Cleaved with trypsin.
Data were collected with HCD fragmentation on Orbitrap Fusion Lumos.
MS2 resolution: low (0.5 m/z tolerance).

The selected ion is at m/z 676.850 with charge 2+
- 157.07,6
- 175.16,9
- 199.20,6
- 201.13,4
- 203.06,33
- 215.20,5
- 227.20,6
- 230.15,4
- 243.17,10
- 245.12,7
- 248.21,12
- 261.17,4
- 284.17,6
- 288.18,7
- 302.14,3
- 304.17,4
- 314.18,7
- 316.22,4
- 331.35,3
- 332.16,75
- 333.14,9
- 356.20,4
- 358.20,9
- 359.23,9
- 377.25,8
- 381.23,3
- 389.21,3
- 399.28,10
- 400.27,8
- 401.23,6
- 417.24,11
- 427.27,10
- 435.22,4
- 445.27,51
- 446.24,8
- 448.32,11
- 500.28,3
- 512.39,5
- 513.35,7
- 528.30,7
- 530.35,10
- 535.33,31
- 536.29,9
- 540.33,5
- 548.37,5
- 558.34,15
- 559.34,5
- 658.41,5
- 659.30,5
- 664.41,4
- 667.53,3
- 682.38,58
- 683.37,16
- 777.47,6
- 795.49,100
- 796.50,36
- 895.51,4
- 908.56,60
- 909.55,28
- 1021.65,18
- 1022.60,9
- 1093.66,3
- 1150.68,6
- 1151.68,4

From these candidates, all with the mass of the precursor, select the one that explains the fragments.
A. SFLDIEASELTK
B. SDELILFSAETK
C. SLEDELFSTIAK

(B)
Match counts for b and y ions: 5 for A, 13 for B and 6 for C.

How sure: very strong
Peak assignments: 175.16 a2; 203.06 b2; 230.15 y2-H2O; 248.21 y2; 304.17 a3; 314.18 b3-H2O; 332.16 b3; 359.23 y3-H2O; 377.25 y3; 417.24 a4; 427.27 b4-H2O; 445.27 b4; 446.24 b4 M+1; 448.32 y4; 530.35 a5; 535.33 y5; 536.29 y5 M+1; 540.33 b5-H2O; 558.34 b5; 559.34 b5 M+1; 664.41 y6-H2O; 682.38 y6; 683.37 y6 M+1; 777.47 y7-H2O; 795.49 y7; 796.50 y7 M+1; 908.56 y8; 909.55 y8 M+1; 1021.65 y9; 1022.60 y9 M+1; 1150.68 y10; 1151.68 y10 M+1